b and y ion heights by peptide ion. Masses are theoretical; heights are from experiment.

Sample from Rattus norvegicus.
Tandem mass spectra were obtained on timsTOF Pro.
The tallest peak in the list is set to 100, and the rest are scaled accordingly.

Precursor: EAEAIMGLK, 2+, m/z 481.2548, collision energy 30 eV
-----
[832.460,25] (y8)
[815.397,87] (b8)
[761.423,64] (y7)
[632.380,100] (y6)
[561.343,48] (y5)
[514.251,62] (b5)
[448.259,50] (y4)
[201.087,57] (b2)
-----

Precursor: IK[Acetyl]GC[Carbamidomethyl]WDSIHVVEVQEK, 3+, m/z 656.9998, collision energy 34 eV
-----
[1468.743,49] (y12)
[1282.664,5] (y11)
[1167.637,43] (y10)
[1080.605,33] (y9)
[967.521,43] (y8)
[928.454,100] (y15^2+)
[889.387,30] (b7)
[847.422,18] (b14^2+)
[843.401,96] (y14^2+)
[830.462,38] (y7)
[814.891,37] (y13^2+)
[802.355,49] (b6)
[783.393,39] (b13^2+)
[734.875,24] (y12^2+)
[733.858,53] (b12^2+)
[731.393,56] (y6)
[687.328,15] (b5)
[641.836,31] (y11^2+)
[632.325,52] (y5)
[619.803,32] (b10^2+)
[584.322,52] (y10^2+)
[570.269,75] (b9^2+)
[540.806,53] (y9^2+)
[503.282,16] (y4)
[501.249,26] (b4)
[484.264,47] (y8^2+)
[404.214,37] (y3)
[366.200,58] (y6^2+)
[341.218,31] (b3)
[284.197,98] (b2)
[276.155,29] (y2)
-----

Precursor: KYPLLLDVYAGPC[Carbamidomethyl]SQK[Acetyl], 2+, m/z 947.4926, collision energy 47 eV
-----
[1490.771,17] (b13)
[1279.599,14] (y11)
[1233.688,19] (b11)
[1176.666,36] (b10)
[1166.515,30] (y10)
[1105.629,21] (b9)
[1051.488,12] (y9)
[952.419,28] (y8)
[942.566,40] (b8)
[843.497,31] (b7)
[789.356,61] (y7)
[728.471,46] (b6)
[718.319,100] (y6)
[661.297,38] (y5)
[615.386,27] (b5)
[564.245,32] (y4)
[404.214,44] (y3)
[317.182,34] (y2)
[292.166,46] (b2)
[189.123,45] (y1)
-----

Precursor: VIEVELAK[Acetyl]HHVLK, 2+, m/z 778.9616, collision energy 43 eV
-----
[1344.763,23] (y11)
[1215.721,27] (y10)
[1198.658,33] (b10)
[1116.652,37] (y9)
[1061.599,9] (b9)
[987.610,69] (y8)
[924.540,29] (b8)
[874.526,65] (y7)
[803.489,30] (y6)
[754.435,69] (b7)
[683.397,31] (b6)
[633.383,39] (y5)
[570.313,70] (b5)
[496.324,42] (y4)
[441.271,89] (b4)
[359.265,57] (y3)
[342.202,100] (b3)
[213.160,48] (b2)
-----